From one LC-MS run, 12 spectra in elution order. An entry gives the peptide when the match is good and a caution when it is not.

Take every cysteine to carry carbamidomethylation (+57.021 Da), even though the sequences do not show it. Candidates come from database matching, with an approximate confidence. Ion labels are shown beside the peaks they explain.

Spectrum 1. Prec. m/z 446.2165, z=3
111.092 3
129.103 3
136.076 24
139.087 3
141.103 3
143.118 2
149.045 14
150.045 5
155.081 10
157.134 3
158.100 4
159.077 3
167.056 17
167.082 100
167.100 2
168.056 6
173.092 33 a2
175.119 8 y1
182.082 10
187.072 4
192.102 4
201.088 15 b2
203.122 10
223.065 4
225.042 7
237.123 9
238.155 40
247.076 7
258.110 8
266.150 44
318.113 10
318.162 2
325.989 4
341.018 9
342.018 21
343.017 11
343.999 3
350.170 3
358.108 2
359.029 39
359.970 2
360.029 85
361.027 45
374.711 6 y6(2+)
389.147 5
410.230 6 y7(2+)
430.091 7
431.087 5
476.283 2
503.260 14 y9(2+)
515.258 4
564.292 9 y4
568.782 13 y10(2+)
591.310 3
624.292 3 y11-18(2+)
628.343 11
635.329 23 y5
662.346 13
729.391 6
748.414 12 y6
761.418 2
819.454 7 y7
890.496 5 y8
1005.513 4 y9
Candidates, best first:
- AEMDAAIASCK(+14.02)R [0.90]
Intensity explained: 20%
Source protein: Methylmalonate-semialdehyde/malonate-semialdehyde dehydrogenase [acylating], mitochondrial (ALDH6A1, Q02252)

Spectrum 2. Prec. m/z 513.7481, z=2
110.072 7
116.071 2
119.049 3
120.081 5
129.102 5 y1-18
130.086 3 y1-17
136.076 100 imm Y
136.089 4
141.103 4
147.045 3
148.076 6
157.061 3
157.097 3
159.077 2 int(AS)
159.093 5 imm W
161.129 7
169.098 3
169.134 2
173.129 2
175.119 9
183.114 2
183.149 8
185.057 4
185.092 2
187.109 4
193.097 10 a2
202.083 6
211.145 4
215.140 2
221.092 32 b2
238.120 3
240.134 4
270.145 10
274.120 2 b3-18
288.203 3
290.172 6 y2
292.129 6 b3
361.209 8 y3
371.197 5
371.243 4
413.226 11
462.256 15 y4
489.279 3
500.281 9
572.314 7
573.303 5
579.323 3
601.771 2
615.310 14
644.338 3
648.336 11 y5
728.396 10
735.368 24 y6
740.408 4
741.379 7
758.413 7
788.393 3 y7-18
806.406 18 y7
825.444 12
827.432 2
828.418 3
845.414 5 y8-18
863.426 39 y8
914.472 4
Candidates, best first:
- YGASWTAE(+14.02)K [0.85]
Intensity explained: 56%
Source protein: Neprilysin (MME, P08473)

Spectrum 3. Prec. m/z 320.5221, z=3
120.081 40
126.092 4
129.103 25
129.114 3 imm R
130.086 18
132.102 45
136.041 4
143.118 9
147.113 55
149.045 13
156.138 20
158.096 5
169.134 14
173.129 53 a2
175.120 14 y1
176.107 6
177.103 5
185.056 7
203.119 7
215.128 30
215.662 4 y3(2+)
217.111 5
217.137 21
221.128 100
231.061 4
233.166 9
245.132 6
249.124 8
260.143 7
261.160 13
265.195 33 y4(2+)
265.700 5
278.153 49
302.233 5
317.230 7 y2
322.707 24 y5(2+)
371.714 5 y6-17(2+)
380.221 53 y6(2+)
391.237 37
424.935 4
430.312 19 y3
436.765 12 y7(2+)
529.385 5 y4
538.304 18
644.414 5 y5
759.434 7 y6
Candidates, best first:
- SLDDVIK(+14.02)R [0.90]
Intensity explained: 29%
Source protein: Aldehyde dehydrogenase 1A1 (ALDH1A1, P00352)

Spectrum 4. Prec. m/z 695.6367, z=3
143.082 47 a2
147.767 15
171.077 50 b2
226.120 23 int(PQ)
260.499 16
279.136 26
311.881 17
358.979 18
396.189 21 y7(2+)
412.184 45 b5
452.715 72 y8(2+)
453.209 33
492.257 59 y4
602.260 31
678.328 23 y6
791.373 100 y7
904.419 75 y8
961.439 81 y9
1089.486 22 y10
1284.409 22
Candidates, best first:
- GP(+15.99)P(+15.99)GAP(+15.99)GEMGPQGP(+15.99)P(+15.99)GEP(+15.99)GFR [0.30]

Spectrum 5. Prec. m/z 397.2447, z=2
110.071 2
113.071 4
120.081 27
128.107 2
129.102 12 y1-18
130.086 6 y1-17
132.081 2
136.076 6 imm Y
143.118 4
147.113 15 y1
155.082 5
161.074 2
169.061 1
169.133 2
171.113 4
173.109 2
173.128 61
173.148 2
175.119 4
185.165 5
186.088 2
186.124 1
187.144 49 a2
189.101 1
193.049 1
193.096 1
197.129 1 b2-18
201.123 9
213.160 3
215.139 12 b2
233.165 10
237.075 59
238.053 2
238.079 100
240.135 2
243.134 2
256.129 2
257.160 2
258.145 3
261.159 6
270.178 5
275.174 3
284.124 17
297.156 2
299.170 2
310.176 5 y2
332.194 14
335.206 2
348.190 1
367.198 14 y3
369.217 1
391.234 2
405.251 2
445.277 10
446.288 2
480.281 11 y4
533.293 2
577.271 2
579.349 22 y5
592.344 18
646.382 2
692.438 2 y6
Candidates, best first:
- TLVIGYK [0.99]
Intensity explained: 27%
Source protein: Solute carrier family 12 member 1 (SLC12A1, Q13621)
Peptide ends: one end was not made by the enzyme

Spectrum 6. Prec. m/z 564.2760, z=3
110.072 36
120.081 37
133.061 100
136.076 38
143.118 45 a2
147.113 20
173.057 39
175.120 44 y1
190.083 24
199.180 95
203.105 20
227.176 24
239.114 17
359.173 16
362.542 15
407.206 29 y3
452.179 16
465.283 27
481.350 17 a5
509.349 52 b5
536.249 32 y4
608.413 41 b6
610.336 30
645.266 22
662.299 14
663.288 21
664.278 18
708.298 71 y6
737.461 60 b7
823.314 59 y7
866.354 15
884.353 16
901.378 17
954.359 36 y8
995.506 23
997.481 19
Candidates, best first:
- VAK(+14.02)PVVEMDGDEMTR [0.80]

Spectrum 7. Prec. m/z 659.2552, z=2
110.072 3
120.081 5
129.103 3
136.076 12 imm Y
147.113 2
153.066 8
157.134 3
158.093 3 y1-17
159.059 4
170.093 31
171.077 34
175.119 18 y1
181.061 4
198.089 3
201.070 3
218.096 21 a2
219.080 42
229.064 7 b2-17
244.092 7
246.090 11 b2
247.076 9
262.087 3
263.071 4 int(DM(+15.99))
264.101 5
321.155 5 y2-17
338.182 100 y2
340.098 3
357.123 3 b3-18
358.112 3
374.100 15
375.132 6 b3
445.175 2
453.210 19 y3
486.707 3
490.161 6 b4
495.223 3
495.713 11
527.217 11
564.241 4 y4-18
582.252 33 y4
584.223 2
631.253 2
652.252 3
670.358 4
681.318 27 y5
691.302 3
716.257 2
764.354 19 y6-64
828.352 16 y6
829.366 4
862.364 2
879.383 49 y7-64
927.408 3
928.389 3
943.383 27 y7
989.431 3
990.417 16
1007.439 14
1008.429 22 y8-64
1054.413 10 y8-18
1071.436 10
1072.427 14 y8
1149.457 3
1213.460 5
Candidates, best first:
- NMQ(+0.98)DM(+15.99)VEDYR [0.75]
- N(+0.98)MQDM(+15.99)VEDYR [0.25]
Source protein: Keratin, type II cytoskeletal 1 (KRT1, P04264)

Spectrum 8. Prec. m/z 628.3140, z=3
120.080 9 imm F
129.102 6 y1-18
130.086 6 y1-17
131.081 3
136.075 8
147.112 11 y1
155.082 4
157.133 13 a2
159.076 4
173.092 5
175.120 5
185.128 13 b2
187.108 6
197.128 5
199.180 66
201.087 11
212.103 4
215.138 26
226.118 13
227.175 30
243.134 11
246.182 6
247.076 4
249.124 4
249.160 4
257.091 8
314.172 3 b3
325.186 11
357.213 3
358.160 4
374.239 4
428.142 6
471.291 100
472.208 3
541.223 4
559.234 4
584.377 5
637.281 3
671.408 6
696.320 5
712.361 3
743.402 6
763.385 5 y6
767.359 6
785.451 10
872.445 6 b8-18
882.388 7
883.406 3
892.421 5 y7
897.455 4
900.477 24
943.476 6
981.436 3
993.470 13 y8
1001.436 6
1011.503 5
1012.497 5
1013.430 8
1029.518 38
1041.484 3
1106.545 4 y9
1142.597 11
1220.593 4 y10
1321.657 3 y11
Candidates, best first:
- IAEFTTNLTEEEEK(+14.02)SK [0.30]
- IAEFTTNLTEEEE(+14.02)KSK [0.15]
- IAEFTTNLTEE(+14.02)EEKSK [0.15]
- IAEFTTNLTEEE(+14.02)EKSK [0.15]

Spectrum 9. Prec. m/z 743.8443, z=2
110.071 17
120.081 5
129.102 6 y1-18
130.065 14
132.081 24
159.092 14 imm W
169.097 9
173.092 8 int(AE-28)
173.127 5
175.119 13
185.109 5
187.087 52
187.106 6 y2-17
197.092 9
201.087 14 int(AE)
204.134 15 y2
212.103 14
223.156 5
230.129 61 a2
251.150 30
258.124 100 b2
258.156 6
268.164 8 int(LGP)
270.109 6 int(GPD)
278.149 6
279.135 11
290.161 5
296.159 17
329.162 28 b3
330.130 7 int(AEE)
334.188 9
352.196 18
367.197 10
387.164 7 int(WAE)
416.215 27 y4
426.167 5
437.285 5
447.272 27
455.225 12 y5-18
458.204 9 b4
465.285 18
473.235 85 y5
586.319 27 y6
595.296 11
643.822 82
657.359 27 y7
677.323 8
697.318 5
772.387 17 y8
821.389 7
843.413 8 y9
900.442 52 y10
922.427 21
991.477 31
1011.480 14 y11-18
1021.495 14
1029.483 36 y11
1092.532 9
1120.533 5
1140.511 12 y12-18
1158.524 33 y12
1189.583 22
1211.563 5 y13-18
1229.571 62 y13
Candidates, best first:
- AWAEEGADALGPDGK [0.99]
Intensity explained: 56%
Source protein: Ketohexokinase (KHK, P50053)
Peptide ends: one end was not made by the enzyme

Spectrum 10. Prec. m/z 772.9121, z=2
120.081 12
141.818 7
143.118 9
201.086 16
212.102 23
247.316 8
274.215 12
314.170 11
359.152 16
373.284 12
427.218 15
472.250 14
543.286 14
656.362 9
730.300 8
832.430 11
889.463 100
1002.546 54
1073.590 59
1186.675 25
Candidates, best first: no peptide assigned

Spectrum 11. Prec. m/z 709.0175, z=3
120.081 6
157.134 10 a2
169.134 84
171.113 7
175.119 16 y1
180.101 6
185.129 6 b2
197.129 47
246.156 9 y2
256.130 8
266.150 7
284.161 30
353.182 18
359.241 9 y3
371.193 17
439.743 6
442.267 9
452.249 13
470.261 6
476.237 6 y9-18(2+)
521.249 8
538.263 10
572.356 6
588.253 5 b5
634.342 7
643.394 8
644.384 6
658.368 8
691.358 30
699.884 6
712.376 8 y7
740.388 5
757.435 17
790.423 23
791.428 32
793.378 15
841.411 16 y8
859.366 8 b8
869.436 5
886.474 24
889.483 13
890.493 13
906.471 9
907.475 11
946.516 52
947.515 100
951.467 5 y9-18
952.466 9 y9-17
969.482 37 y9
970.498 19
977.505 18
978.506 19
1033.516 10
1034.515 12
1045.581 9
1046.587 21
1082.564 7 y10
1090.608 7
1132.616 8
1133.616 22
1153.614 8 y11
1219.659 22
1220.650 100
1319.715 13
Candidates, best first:
- IADQCPSSLAIQEN(-17.03)ANALAR [0.20]
- IADQCPSSLAIQENAN(-17.03)ALAR [0.20]

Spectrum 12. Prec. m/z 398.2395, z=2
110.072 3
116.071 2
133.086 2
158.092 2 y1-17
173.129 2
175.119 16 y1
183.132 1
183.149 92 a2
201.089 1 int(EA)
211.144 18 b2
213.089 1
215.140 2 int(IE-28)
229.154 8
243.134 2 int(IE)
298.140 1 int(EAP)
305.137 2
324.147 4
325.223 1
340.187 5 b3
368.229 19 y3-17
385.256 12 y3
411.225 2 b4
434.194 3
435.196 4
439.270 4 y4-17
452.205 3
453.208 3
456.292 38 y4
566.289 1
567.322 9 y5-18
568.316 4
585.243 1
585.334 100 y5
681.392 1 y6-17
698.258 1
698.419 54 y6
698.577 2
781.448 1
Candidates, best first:
- PIEAPIR [0.99]
Intensity explained: 89%
Source protein: Cytochrome c oxidase subunit 2 (MT-CO2, P00403)
Peptide ends: one end was not made by the enzyme

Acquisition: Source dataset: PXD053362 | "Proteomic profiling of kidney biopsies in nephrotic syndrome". This sample is of Homo sapiens origin. Kidney biopsies from children and adults with idiopathic nephrotic syndrome, classified as minimal change disease or focal segmental glomerulosclerosis across three age groups, were laser-microdissected into glomeruli and tubulointerstitium and analysed by label-free proteomics. The aim was to find proteomic patterns related to histological pattern and age. The peptides come from proteins digested with trypsin. Peptides were fragmented with HCD and the spectra were recorded on Orbitrap Exploris 480.